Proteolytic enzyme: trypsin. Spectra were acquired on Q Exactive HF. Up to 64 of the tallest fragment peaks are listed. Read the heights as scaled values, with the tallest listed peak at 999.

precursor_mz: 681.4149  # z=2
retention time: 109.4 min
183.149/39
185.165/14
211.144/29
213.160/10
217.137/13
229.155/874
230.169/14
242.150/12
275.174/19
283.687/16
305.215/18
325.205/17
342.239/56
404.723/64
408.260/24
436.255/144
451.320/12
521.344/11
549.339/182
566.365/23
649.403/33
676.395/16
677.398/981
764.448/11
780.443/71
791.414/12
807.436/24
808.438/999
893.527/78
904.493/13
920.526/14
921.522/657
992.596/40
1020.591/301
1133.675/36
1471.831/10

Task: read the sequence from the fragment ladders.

The precursor at m/z 681.4149 with charge 2+ has a neutral mass of 1360.815 Da.

b series, read from the N-terminus, starting from a proton (1.007):
b1 436.255: +435.248 = M with the terminal +304.21
b2 549.339: +113.084 = L/I
b3 677.398: +128.059 = Q
b4 808.438: +131.040 = M
b5 921.522: +113.084 = L/I
b6 1020.591: +99.069 = V
b7 1133.675: +113.084 = L/I
Step from the final b ion to the whole peptide (MH+ - H2O): 210.14 = a gap, perhaps L/I + P

Result: (+304.21)-MLQMLVL<gap 210.14>, incomplete where a mass is shown. I and L are not distinguished.

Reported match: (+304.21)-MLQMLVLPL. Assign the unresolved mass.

- PL: calculated 210.137, observed 210.14
Whole peptide: calculated 1360.815 Da, measured 1360.815.

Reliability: 99%
Peak identities:
229.16  y2
342.24  y3
436.26  b1
549.34  b2
677.40  b3
808.44  b4
921.52  b5
1020.59  b6
1133.68  b7
211.14  y2-H2O
791.41  b4-NH3
904.49  b5-NH3
408.26  a1
521.34  a2
649.40  a3
780.44  a4
893.53  a5
992.60  a6
185.17  LV-CO internal
213.16  LV internal
242.15  LQ internal
305.22  cleaved tag